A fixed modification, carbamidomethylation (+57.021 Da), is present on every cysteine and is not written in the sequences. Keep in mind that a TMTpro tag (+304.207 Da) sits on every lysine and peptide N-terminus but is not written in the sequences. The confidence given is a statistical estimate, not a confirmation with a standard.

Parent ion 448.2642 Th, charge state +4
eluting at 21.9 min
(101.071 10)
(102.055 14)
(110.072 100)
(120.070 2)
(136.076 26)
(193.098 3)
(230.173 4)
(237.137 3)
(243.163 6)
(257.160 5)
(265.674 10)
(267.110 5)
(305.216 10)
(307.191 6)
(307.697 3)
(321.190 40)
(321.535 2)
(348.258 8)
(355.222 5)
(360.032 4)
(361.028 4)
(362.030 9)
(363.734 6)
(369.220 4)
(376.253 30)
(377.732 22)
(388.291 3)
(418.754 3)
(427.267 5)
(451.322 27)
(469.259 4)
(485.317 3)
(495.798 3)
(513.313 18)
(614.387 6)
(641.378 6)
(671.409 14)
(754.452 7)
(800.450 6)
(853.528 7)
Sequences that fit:
#1 AHQLVHEGYK (near certain)
Modified residues: only the fixed ones; Chemical formula: C69[13C]14H130N18[15N]4O21; Calculated mass: 1789.0132 Da; Precursor mass error: +8.1 ppm; Share of listed intensity explained: 86%; From protein: Serine/threonine-protein phosphatase 6 catalytic subunit (Ppp6c, Q9CQR6); Residues: 236-245; Species: Mus musculus; Order taken from the database: none
Peak annotations:
immonium Q 101.071
immonium E 102.055
immonium H 110.072
immonium Y 136.076
internal VH 237.137
b2(2+) 257.160
internal HE 267.110
cleaved tag 305.216
y2(2+) 307.697
b3(2+) 321.190
a1 348.258
b4-17(2+) 369.220
b1 376.253
b4(2+) 377.732
b5-17(2+) 418.754
b5(2+) 427.267
y1 451.322
y5(2+) 469.259
a2 485.317
b6(2+) 495.798
b2 513.313
y2 614.387
b3 641.378
y3 671.409
b4 754.452
y4 800.450
b5 853.528

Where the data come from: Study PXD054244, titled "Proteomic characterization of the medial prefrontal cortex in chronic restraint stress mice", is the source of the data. Species: Mus musculus. Sample conditions: material: medial prefrontal cortex. Proteolysis: trypsin. These spectra were measured on Orbitrap Fusion Lumos.